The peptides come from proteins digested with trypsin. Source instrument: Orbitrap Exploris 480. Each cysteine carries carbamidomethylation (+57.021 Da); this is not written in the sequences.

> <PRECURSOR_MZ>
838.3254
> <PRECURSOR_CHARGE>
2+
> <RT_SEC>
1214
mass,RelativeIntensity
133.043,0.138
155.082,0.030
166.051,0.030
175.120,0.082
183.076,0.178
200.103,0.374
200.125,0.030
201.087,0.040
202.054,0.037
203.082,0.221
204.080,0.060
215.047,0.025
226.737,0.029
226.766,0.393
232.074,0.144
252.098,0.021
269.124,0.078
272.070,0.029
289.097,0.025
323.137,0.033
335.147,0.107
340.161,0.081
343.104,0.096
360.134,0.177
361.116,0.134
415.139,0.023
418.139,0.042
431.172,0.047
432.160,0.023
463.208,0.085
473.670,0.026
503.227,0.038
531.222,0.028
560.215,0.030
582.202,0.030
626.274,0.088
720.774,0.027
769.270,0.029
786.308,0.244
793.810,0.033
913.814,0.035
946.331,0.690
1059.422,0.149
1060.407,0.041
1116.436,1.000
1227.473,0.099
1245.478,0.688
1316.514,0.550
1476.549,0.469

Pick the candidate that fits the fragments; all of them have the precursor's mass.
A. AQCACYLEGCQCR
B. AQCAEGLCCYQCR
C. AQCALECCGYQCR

B = AQCAEGLCCYQCR. Matching the b and y ions to the spectrum gives 9 for A, 16 for B and 10 for C.

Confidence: confident, 99%
Assignments: imm C(cam) = 133.04, y1 = 175.12, b2-NH3 = 183.08, b2 = 200.10, AE internal = 201.09, CA-CO internal = 204.08, CA internal = 232.07, QC internal = 289.10, y2 = 335.15, b3-NH3 = 343.10, b3 = 360.13, CAE internal = 361.12, CAEG internal = 418.14, b4 = 431.17, y3 = 463.21, y6²⁺ = 473.67, b5 = 560.22, y4 = 626.27, y5-NH3 = 769.27, y5 = 786.31, y12-H2O²⁺ = 793.81, y6 = 946.33, y7 = 1059.42, y8 = 1116.44, y9-H2O = 1227.47, y9 = 1245.48, y10 = 1316.51, y11 = 1476.55